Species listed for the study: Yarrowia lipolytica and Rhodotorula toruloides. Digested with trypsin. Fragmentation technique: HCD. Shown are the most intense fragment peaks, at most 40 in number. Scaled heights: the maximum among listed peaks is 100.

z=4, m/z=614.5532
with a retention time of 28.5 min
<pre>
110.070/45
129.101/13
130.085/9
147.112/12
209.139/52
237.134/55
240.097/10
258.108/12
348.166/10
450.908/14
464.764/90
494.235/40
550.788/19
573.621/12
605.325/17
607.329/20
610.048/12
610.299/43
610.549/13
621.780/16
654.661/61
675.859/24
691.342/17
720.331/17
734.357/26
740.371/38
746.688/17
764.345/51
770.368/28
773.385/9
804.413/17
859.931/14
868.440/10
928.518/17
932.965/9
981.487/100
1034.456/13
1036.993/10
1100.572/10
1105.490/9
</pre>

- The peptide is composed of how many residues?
  22 residues long.

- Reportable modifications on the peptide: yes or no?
  Nope.

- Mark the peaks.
  147.112 = y1, 928.518 = y9, 464.764 = y9(2+), 1100.572 = y11, 550.788 = y11(2+), 607.329 = y12(2+), 675.859 = y13(2+), 450.908 = y13(3+), 804.413 = y15(2+), 868.440 = y16(2+), 932.965 = y17(2+), 981.487 = y18(2+), 654.661 = y18(3+), 773.385 = y21(3+), 237.134 = b2, 494.235 = b4, 720.331 = b6, 1105.490 = b9, 621.780 = b10(2+), 764.345 = b13(2+), 746.688 = b20(3+), 770.368 = b21(3+), 129.101 = y1-H2O, 130.085 = y1-NH3, 859.931 = y16-NH3(2+), 348.166 = b3-H2O, 209.139 = a2, 610.048 = precursor-H2O(4+), 610.299 = precursor-NH3(4+), 240.097 = int(EQ-H2O), 258.108 = int(EQ), 110.070 = H immonium, 610.549 = precursor-NH3(4+) iso1

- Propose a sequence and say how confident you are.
  1. HVEQPEQQEHLGDGPIRTEGAK, almost certain, 99%

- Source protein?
  Nicotinate phosphoribosyltransferase (RHTO0S_05e08284g, A0A061ATB2, Rhodotorula toruloides), residues 373 to 394 (shared; other genes: 1).

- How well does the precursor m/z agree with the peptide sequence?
  That is an error of -2.1 ppm, since the calculated m/z is 614.5545.

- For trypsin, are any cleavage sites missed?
  Yes: after R17 (1 in all).